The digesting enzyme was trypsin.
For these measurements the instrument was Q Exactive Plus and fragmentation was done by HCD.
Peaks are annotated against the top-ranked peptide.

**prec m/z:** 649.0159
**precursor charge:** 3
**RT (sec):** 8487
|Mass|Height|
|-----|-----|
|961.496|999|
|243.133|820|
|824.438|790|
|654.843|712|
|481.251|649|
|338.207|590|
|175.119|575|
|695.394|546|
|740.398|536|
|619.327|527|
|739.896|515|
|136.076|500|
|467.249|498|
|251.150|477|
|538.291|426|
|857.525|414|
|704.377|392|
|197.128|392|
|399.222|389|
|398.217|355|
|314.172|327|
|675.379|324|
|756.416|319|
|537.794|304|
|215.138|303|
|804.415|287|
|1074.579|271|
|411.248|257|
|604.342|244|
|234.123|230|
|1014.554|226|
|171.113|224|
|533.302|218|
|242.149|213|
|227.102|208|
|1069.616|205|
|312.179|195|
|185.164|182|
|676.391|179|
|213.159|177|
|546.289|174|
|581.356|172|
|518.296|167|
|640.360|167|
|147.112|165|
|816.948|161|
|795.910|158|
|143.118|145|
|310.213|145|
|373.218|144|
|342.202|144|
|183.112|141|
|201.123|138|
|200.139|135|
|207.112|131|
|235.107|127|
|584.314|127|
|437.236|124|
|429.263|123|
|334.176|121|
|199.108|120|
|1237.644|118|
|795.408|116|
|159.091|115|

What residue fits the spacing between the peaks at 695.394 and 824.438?
The interval measures 129.044 and matches glutamate (E), residue mass 129.043.

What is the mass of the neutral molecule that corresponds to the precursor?
Using (m/z − 1.00728) × 3, the mass is 1944.026 Da.

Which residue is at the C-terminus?
R, arginine.

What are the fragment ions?
175.119 [y1], 312.179 [y2], 411.248 [y3], 581.356 [y5], 695.394 [y6], 824.438 [y7], 961.496 [y8], 481.251 [y8++], 1074.579 [y9], 537.794 [y9++], 1237.644 [y10], 619.327 [y10++], 654.843 [y11++], 704.377 [y12++], 739.896 [y13++], 804.415 [y14++], 338.207 [b3], 467.249 [b4], 538.291 [b5], 795.408 [y14-H2O++], 795.910 [y14-NH3++], 207.112 [b2-H2O], 197.128 [a2], 310.213 [a3], 143.118 [internal AV-CO], 171.113 [internal AV], 185.164 [internal IV-CO], 213.159 [internal IV], 215.138 [internal LE-CO], 235.107 [internal AY], 242.149 [internal AVA], 243.133 [internal LE], 251.150 [internal LH], 314.172 [internal LEA], 334.176 [internal VAY], 136.076 [imm(Y)], 740.398 [y13++ 13C]

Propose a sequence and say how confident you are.
[-17.0265]-QILEAVAYLHENGIVHR, 99%

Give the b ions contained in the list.
b3, b4 and b5.

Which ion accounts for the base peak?
The ion at m/z 961.496 is y8, corresponding to the last 8 residues (HENGIVHR), charge 1+.

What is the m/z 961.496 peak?
The peak at m/z 961.496 is y8: the last 8 residues (HENGIVHR), charge 1+.

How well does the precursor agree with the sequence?
The calculated value is m/z 649.0145, and the resulting error is +2.1 ppm.